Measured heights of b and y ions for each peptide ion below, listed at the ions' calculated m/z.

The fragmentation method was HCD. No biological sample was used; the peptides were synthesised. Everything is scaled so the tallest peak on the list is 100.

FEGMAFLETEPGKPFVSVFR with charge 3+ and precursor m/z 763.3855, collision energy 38
175.119=13.38% "y(1)"; 277.118=53.61% "b(2)"; 322.187=5.36% "y(2)"; 334.140=75.83% "b(3)"; 421.256=2.56% "y(3)"
426.242=4.71% "y(7)(2+)"; 465.180=1.86% "b(4)"; 490.290=2.38% "y(8)(2+)"; 508.288=13.61% "y(4)"; 518.801=1.64% "y(9)(2+)"
536.217=3.74% "b(5)"; 567.327=20.28% "y(10)(2+)"; 607.356=8.95% "y(5)"; 631.848=1.10% "y(11)(2+)"; 682.372=2.66% "y(12)(2+)"
746.893=3.40% "y(13)(2+)"; 754.425=7.00% "y(6)"; 803.435=5.07% "y(14)(2+)"; 841.400=1.36% "b(15)(2+)"; 851.477=100.00% "y(7)"
876.970=3.05% "y(15)(2+)"; 912.488=2.26% "y(16)(2+)"; 979.572=4.98% "y(8)"; 1006.519=0.98% "y(18)(2+)"; 1036.594=10.58% "y(9)"
1133.647=99.32% "y(10)"; 1262.689=12.63% "y(11)"; 1363.737=19.59% "y(12)"; 1492.779=12.84% "y(13)"; 1605.864=6.41% "y(14)"

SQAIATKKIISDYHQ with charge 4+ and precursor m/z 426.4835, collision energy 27
147.076=55.47% "y(1)"; 216.098=56.05% "b(2)"; 224.103=1.17% "y(3)(2+)"; 284.135=21.89% "y(2)"; 287.135=16.55% "b(3)"
325.132=5.55% "y(5)(2+)"; 381.674=4.77% "y(6)(2+)"; 400.219=12.45% "b(4)"; 411.559=3.33% "y(10)(3+)"; 435.238=28.27% "y(11)(3+)"
438.217=1.97% "y(7)(2+)"; 447.199=43.82% "y(3)"; 472.933=24.06% "y(12)(3+)"; 496.612=98.19% "y(13)(3+)"; 502.264=8.33% "y(8)(2+)"
539.298=5.16% "y(14)(3+)"; 562.226=22.69% "y(4)"; 566.311=15.04% "y(9)(2+)"; 616.835=24.26% "y(10)(2+)"; 649.258=71.83% "y(5)"
652.354=100.00% "y(11)(2+)"; 708.896=8.69% "y(12)(2+)"; 744.414=1.86% "y(13)(2+)"; 762.342=25.34% "y(6)"; 875.426=11.17% "y(7)"
1003.521=7.87% "y(8)"

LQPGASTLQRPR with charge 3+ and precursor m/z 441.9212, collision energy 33
175.119=8.01% "y(1)"; 242.150=10.96% "b(2)"; 272.172=5.66% "y(2)"; 429.251=2.94% "y(7)(2+)"; 464.770=2.18% "y(8)(2+)"
493.281=11.58% "y(9)(2+)"; 541.807=100.00% "y(10)(2+)"

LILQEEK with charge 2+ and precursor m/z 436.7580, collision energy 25
147.113=9.22% "y(1)"; 227.175=31.20% "b(2)"; 276.155=3.77% "y(2)"; 323.674=3.59% "y(5)(2+)"; 405.198=5.40% "y(3)"
533.257=10.84% "y(4)"; 646.341=100.00% "y(5)"; 759.425=16.42% "y(6)"

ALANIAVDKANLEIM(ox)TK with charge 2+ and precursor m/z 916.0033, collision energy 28
147.113=11.16% "y(1)"; 185.128=40.11% "b(2)"; 248.160=31.54% "y(2)"; 256.166=24.77% "b(3)"; 370.208=100.00% "b(4)"
395.196=48.63% "y(3)"; 483.293=61.43% "b(5)"; 508.280=36.50% "y(4)"; 541.304=5.28% "b(11)(2+)"; 554.330=27.44% "b(6)"
589.808=4.78% "y(10)(2+)"; 637.323=25.68% "y(5)"; 653.398=21.41% "b(7)"; 662.367=7.50% "b(13)(2+)"; 674.861=27.91% "y(12)(2+)"
718.909=3.28% "b(14)(2+)"; 731.403=16.14% "y(13)(2+)"; 750.407=15.71% "y(6)"; 768.425=13.98% "b(8)"; 788.424=36.40% "y(14)(2+)"
823.943=57.96% "y(15)(2+)"; 864.450=19.20% "y(7)"; 880.485=12.81% "y(16)(2+)"; 896.520=4.49% "b(9)"; 935.487=45.83% "y(8)"
967.557=15.91% "b(10)"; 1063.582=32.15% "y(9)"; 1081.600=9.42% "b(11)"; 1178.609=66.02% "y(10)"; 1194.684=9.17% "b(12)"
1277.677=49.95% "y(11)"; 1323.727=18.80% "b(13)"; 1348.714=93.46% "y(12)"; 1436.811=12.48% "b(14)"; 1461.798=6.59% "y(13)"
1575.841=3.82% "y(14)"; 1583.846=5.24% "b(15)"

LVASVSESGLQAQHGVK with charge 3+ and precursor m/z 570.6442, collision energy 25
147.113=1.36% "y(1)"; 213.160=18.58% "b(2)"; 284.197=2.33% "b(3)"; 303.203=1.27% "y(3)"; 371.229=0.89% "b(4)"
440.262=1.62% "y(4)"; 469.264=0.58% "y(9)(2+)"; 512.780=1.09% "y(10)(2+)"; 568.320=0.70% "y(5)"; 577.302=1.40% "y(11)(2+)"
620.818=11.40% "y(12)(2+)"; 639.357=2.21% "y(6)"; 670.352=6.94% "y(13)(2+)"; 713.868=17.00% "y(14)(2+)"; 749.386=100.00% "y(15)(2+)"
767.416=2.23% "y(7)"; 798.921=9.99% "y(16)(2+)"; 937.521=2.27% "y(9)"; 1024.553=3.31% "y(10)"; 1153.596=1.20% "y(11)"
1240.628=1.57% "y(12)"

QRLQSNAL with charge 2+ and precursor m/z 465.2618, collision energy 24
132.102=32.86% "y(1)"; 203.139=28.49% "y(2)"; 263.658=1.68% "b(4)(2+)"; 285.167=7.76% "b(2)"; 307.174=2.92% "b(5)(2+)"
317.182=5.30% "y(3)"; 364.196=45.73% "b(6)(2+)"; 398.251=6.40% "b(3)"; 399.714=100.00% "b(7)(2+)"; 404.214=6.76% "y(4)"
526.310=29.03% "b(4)"; 645.357=2.34% "y(6)"; 727.385=46.36% "b(6)"; 798.422=54.44% "b(7)"

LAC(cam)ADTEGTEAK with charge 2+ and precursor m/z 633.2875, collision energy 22
147.113=2.20% "y(1)"; 185.128=16.39% "b(2)"; 218.150=4.35% "y(2)"; 345.159=20.79% "b(3)"; 347.193=2.18% "y(3)"
416.196=6.39% "b(4)"; 448.240=1.20% "y(4)"; 505.262=7.01% "y(5)"; 531.223=4.07% "b(5)"; 541.227=100.00% "y(10)(2+)"
576.745=14.58% "y(11)(2+)"; 632.271=2.30% "b(6)"; 634.304=5.19% "y(6)"; 735.352=8.88% "y(7)"; 761.313=2.49% "b(7)"
850.379=23.62% "y(8)"; 919.383=0.33% "b(9)"; 921.416=31.27% "y(9)"; 1048.425=1.47% "b(10)"; 1081.447=30.86% "y(10)"
1119.462=1.67% "b(11)"; 1152.484=6.75% "y(11)"

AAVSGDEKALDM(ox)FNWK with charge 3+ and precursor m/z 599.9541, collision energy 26
143.081=12.12% "b(2)"; 147.113=1.73% "y(1)"; 242.150=7.52% "b(3)"; 329.182=3.29% "b(4)"; 333.192=1.61% "y(2)"
428.687=0.33% "y(6)(2+)"; 447.235=1.33% "y(3)"; 485.229=0.29% "y(7)(2+)"; 501.230=0.71% "b(6)"; 584.795=2.78% "y(9)(2+)"
594.303=3.04% "y(4)"; 649.316=6.77% "y(10)(2+)"; 706.829=3.16% "y(11)(2+)"; 735.340=30.25% "y(12)(2+)"; 741.339=8.03% "y(5)"
778.856=100.00% "y(13)(2+)"; 828.390=41.94% "y(14)(2+)"; 829.405=12.00% "b(9)"; 856.366=5.06% "y(6)"; 863.909=5.42% "y(15)(2+)"
942.489=0.33% "b(10)"; 969.450=2.84% "y(7)"; 1040.487=4.77% "y(8)"

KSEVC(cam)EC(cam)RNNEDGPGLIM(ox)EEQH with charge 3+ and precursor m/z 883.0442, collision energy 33
156.077=100.00% "y(1)"; 216.134=8.68% "b(2)"; 284.135=11.39% "y(2)"; 345.132=1.01% "y(5)(2+)"; 345.177=6.84% "b(3)"
401.674=0.94% "y(6)(2+)"; 413.178=10.39% "y(3)"; 444.245=6.16% "b(4)"; 525.229=3.45% "b(8)(2+)"; 535.253=5.48% "y(9)(2+)"
542.221=9.68% "y(4)"; 563.763=0.79% "y(10)(2+)"; 582.250=2.65% "b(9)(2+)"; 604.276=2.42% "b(5)"; 639.272=4.07% "b(10)(2+)"
689.256=12.18% "y(5)"; 703.793=6.79% "b(11)(2+)"; 733.319=3.27% "b(6)"; 761.306=23.68% "b(12)(2+)"; 789.817=5.85% "b(13)(2+)"
802.340=7.63% "y(6)"; 838.344=2.00% "b(14)(2+)"; 866.854=15.23% "b(15)(2+)"; 893.349=1.01% "b(7)"; 923.396=19.49% "b(16)(2+)"
957.907=2.41% "y(16)(2+)"; 972.445=4.00% "y(8)"; 979.938=9.44% "b(17)(2+)"; 1022.428=1.78% "y(17)(2+)"; 1049.450=1.03% "b(8)"
1053.456=1.96% "b(18)(2+)"; 1069.498=2.82% "y(9)"; 1102.444=2.31% "y(18)(2+)"; 1117.977=1.32% "b(19)(2+)"; 1126.520=6.97% "y(10)"
1151.978=1.57% "y(19)(2+)"; 1163.493=1.21% "b(9)"; 1182.499=1.48% "b(20)(2+)"; 1216.499=1.36% "y(20)(2+)"; 1246.528=1.00% "b(21)(2+)"
1260.015=1.87% "y(21)(2+)"

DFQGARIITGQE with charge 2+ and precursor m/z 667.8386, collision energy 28
148.060=30.59% "y(1)"; 263.103=29.37% "b(2)"; 276.119=22.92% "y(2)"; 333.140=23.51% "y(3)"; 338.164=1.71% "b(6)(2+)"
391.161=15.53% "b(3)"; 394.706=2.47% "b(7)(2+)"; 434.188=45.17% "y(4)"; 448.183=6.44% "b(4)"; 451.248=2.32% "b(8)(2+)"
501.772=9.06% "b(9)(2+)"; 530.283=5.10% "b(10)(2+)"; 536.791=6.84% "y(10)(2+)"; 547.272=6.92% "y(5)"; 594.312=3.57% "b(11)(2+)"
610.325=0.66% "y(11)(2+)"; 660.356=2.56% "y(6)"; 675.321=14.84% "b(6)"; 788.405=20.25% "b(7)"; 816.457=10.51% "y(7)"
887.495=8.62% "y(8)"; 901.489=100.00% "b(8)"; 944.516=59.77% "y(9)"; 1002.537=54.00% "b(9)"; 1059.558=27.39% "b(10)"
1072.575=15.73% "y(10)"; 1187.617=16.61% "b(11)"

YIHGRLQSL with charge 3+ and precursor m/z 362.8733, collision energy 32
110.071=100.00% "imm. H"; 132.102=55.42% "y(1)"; 219.134=18.74% "y(2)"; 277.155=11.70% "b(2)"; 314.172=28.83% "b(5)(2+)"
370.714=13.20% "b(6)(2+)"; 405.733=14.32% "y(7)(2+)"; 414.214=26.95% "b(3)"; 434.743=24.43% "b(7)(2+)"; 471.235=2.38% "b(4)"
478.259=1.97% "b(8)(2+)"; 627.336=14.37% "b(5)"; 673.399=11.93% "y(6)"; 740.420=8.95% "b(6)"; 868.479=9.08% "b(7)"